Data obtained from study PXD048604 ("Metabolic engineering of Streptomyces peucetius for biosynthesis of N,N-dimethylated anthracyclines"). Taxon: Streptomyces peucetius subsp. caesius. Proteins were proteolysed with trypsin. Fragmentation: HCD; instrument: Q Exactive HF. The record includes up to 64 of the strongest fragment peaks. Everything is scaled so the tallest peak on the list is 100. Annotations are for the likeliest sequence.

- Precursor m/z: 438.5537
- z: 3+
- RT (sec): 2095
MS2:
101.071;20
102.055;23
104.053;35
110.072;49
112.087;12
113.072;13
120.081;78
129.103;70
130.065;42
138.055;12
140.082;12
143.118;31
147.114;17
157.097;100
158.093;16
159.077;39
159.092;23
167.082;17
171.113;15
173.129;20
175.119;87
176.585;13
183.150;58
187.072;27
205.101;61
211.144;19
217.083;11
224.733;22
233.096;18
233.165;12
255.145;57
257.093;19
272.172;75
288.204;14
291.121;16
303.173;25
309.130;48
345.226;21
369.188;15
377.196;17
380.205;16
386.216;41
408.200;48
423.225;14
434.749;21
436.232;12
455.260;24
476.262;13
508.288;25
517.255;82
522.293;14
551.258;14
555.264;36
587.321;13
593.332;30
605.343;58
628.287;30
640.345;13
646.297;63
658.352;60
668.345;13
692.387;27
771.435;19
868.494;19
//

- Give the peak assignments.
  y1 +R (175.119), y2 +P (272.172), y3 +N (386.216), y4 +M (517.255), y5 +E (646.297), b3 +GNH (309.130), b4 +V (408.200), b5 +F (555.264), b6 +I (668.345), y1-NH3 (158.093), y2-NH3 (255.145), y3-NH3 (369.188), y5-H2O (628.287), b3-H2O (291.121), a4 (380.205), imm E (102.055), imm M (104.053), imm H (110.072), imm R-NH3 (112.087), imm F (120.081)

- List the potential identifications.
  GNHVFIEMNPR [99%]

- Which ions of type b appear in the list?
  b3, b4, b5 and b6.

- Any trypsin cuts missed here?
  None were missed.

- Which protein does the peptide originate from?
  Pyruvate carboxylase (OGH68_01335, A0ABY6HZW2), residues 282 to 292.

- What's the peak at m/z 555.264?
  Peak m/z 555.264 -> b5: the first 5 residues (GNHVF), charge 1+.